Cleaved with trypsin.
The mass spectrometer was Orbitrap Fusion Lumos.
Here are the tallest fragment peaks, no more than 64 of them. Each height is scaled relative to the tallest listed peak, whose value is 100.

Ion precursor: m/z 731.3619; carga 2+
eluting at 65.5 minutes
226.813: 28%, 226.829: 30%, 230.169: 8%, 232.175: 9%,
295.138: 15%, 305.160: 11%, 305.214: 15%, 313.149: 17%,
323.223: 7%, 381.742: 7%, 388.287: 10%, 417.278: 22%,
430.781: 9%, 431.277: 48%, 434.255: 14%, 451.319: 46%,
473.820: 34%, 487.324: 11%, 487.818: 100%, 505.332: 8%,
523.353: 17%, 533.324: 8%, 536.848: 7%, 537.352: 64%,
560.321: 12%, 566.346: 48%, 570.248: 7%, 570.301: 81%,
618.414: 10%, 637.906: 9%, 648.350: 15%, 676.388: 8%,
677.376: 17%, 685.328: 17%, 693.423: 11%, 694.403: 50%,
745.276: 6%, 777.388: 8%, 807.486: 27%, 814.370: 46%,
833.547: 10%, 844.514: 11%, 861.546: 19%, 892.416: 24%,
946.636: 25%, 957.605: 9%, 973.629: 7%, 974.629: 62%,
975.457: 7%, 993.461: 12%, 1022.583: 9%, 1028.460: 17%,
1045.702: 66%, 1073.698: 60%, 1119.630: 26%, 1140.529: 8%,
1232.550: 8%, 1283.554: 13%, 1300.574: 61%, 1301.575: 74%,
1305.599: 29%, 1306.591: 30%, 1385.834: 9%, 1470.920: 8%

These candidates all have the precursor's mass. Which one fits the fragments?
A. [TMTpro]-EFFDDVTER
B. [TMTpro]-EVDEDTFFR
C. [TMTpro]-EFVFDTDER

Option B. Matching b and y ions: 2 for A, 11 for B and 2 for C.

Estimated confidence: confident, 99%
Annotation: y2-NH3 305.160, cleaved tag 305.214, b1 434.255, a2 505.332, b2 533.324, y4 570.301, b3 648.350, y5 685.328, b4 777.388, y6 814.370, b5 892.416, b6-H2O 975.457, b6 993.461, y8 1028.460, b7 1140.529
Further peaks fit a co-eluting peptide: [TMTpro]-RVTTVLVPSQLQDK[TMTpro] [z=3] - y1 451.319, y2 566.346, y3 694.403, y4 807.486, b5 861.546, b6 974.629, b7 1073.698, y7 1119.630, b10 1385.834